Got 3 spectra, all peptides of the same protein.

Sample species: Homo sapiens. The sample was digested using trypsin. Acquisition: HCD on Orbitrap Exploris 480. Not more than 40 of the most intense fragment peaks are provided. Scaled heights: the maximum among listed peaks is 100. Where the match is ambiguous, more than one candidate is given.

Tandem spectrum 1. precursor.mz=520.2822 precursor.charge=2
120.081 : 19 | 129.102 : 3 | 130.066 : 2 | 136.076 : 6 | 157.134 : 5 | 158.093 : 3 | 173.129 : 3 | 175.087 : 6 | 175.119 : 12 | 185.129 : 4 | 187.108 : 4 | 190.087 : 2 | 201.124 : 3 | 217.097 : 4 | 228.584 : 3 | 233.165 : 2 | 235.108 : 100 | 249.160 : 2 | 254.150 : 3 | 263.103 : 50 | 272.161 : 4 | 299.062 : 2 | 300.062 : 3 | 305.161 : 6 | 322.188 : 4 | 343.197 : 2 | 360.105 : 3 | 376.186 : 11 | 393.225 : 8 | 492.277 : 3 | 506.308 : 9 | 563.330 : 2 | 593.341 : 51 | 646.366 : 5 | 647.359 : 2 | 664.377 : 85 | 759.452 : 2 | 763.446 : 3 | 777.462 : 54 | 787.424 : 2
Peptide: DFLASLAFR [very high, 99%]
Annotated peaks: 235.108 [a2] | 664.377 [y6] | 777.462 [y7] | 593.341 [y5] | 263.103 [b2] | 120.081 [F immonium] | 175.119 [y1] | 376.186 [b3] | 506.308 [y4] | 393.225 [y3] | 305.161 [y2-NH3] | 646.366 [y6-H2O] | 157.134 [internal LA-CO] | 322.188 [y2] | 272.161 [internal LAS] | 185.129 [internal LA] | 201.124 [internal SL] | 158.093 [y1-NH3] | 173.129 [internal SL-CO] | 254.150 [internal LAS-H2O] | 343.197 [internal ASLA] | 759.452 [y7-H2O]

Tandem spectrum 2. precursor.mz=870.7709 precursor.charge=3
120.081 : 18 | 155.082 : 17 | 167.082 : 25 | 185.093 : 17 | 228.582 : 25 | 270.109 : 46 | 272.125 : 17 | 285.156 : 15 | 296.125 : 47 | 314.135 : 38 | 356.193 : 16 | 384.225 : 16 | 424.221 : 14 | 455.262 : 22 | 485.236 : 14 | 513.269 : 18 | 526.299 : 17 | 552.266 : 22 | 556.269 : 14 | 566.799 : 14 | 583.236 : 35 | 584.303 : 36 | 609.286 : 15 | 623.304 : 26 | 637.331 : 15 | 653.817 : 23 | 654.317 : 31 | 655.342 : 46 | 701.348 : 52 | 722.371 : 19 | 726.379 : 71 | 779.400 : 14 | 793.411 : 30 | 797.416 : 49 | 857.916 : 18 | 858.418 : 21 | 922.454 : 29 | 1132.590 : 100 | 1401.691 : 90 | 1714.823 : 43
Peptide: EAAVAAAAAAVPSEPGDPLEAVAFEEK [very high, 99%]
Annotated peaks: 1132.590 [y10] | 1401.691 [y13] | 726.379 [b9] | 701.348 [y13++] | 797.416 [b10] | 296.125 [internal PSE-H2O] | 270.109 [internal PGD] | 655.342 [b8] | 1714.823 [y16] | 314.135 [internal PSE] | 584.303 [b7] | 583.236 [internal PSEPGD] | 793.411 [y7] | 922.454 [y8] | 623.304 [y5] | 167.082 [internal PS-H2O] | 552.266 [y4] | 858.418 [y16++ M+1] | 722.371 [y6] | 513.269 [b6] | 857.916 [y16++] | 120.081 [F immonium] | 272.125 [b3] | 185.093 [internal PS] | 155.082 [internal PG] | 609.286 [internal PGDPLE] | 285.156 [internal AAAA] | 637.331 [b8-H2O] | 779.400 [b10-H2O] | 566.799 [y10++] | 424.221 [b5-H2O]

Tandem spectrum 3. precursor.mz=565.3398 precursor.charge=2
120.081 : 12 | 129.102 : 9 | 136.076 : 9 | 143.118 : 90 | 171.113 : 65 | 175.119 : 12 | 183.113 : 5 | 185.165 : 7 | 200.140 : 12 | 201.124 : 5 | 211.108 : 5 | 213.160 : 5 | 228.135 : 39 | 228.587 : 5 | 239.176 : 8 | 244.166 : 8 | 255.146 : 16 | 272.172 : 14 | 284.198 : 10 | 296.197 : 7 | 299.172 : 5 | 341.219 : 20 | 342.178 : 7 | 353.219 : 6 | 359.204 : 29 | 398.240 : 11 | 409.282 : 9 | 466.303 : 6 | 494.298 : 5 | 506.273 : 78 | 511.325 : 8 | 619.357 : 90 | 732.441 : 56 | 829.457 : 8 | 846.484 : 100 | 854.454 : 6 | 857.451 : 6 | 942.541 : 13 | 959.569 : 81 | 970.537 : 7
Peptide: AVLNLLFSPR [very high, 99%]
Annotated peaks: 846.484 [y7] | 143.118 [a2] | 619.357 [y5] | 959.569 [y8] | 506.273 [y4] | 171.113 [b2] | 732.441 [y6] | 228.135 [internal LN] | 359.204 [y3] | 341.219 [internal LNL] | 255.146 [y2-NH3] | 272.172 [y2] | 942.541 [y8-NH3] | 175.119 [y1] | 120.081 [F immonium] | 200.140 [internal LN-CO] | 398.240 [b4] | 284.198 [b3] | 511.325 [b5] | 829.457 [y7-NH3] | 185.165 [internal VL-CO] | 342.178 [y3-NH3] | 494.298 [b5-NH3] | 213.160 [internal VL]

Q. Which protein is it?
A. Tyrosine 3-monooxygenase (TH, P07101).

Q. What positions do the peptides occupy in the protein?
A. EAAVAAAAAAVPSEPGDPLEAVAFEEK (81-107), AVLNLLFSPR (111-120), DFLASLAFR (329-337).

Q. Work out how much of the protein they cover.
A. 46 of the 528 residues, or 9%.